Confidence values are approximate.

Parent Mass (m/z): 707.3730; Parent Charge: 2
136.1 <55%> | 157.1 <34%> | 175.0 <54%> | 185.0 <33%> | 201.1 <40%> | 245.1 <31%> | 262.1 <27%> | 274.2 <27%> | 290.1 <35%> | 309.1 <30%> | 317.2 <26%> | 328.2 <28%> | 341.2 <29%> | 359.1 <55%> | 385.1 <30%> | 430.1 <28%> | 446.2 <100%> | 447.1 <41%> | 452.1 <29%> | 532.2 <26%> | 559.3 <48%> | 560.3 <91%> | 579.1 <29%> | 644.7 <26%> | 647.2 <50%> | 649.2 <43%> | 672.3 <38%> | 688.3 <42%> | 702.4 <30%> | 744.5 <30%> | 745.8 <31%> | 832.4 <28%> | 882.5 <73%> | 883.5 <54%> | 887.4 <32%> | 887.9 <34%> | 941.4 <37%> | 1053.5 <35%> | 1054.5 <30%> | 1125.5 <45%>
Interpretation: SAMAGNPLLISPDK 0.99
Modifications: none
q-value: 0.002
Organism: Trichodesmium erythraeum
Residues the ladder does not order: S1-M3, G5-N6, P7-L8, P12-K14
Peaks accounted for: 262.1: y2 or a3, 290.1: b3, 341.2: y3-H2O, 359.1: y3, 446.2: y4, 447.1: y4 13C, 532.2: b6, 559.3: y5, 672.3: y6, 882.5: y8, 1053.5: y10, 1054.5: y10 13C

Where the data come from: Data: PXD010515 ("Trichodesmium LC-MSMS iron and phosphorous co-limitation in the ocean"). The sample analysed here came from Trichodesmium erythraeum IMS101. Cleavage enzyme: trypsin. The instrument in this experiment was Orbitrap Fusion. Fragment tolerance: 0.5 m/z.